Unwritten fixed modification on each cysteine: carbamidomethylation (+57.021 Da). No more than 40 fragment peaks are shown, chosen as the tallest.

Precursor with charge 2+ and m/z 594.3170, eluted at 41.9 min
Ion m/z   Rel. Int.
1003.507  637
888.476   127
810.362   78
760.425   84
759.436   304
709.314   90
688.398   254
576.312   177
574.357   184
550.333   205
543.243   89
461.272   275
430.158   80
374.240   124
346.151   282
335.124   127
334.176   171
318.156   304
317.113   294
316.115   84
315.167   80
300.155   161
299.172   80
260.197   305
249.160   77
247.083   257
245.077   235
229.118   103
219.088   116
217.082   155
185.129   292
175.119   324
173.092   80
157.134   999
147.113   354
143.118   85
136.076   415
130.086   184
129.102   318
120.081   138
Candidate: ALN[Deamidated]EANLSNLK
Probability: 0.99
Competing matches: none
PTMs: deamidation on N3
Molecular formula: C50H86N14O19
Explained intensity: 61%
Protein: Proteasome activator complex subunit 1 (PSME1, Q06323)
Protein positions: 48-58
Measured neutral mass: 1186.619 Da
Labelled peaks:
129.10  y1-H2O
130.09  y1-NH3
147.11  y1
157.13  a2
185.13  b2
217.08  internal N[Deamidated]E-CO
229.12  internal LN[Deamidated]
245.08  internal N[Deamidated]E
260.20  y2
299.17  internal ANL
300.16  b3
315.17  internal NLS
316.12  internal N[Deamidated]EA
374.24  y3
430.16  internal N[Deamidated]EAN
461.27  y4
574.36  y5
688.40  y6
759.44  y7
888.48  y8
1003.51  y9

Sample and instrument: Sampled organism(s): Homo sapiens. MS/MS fragmentation: HCD.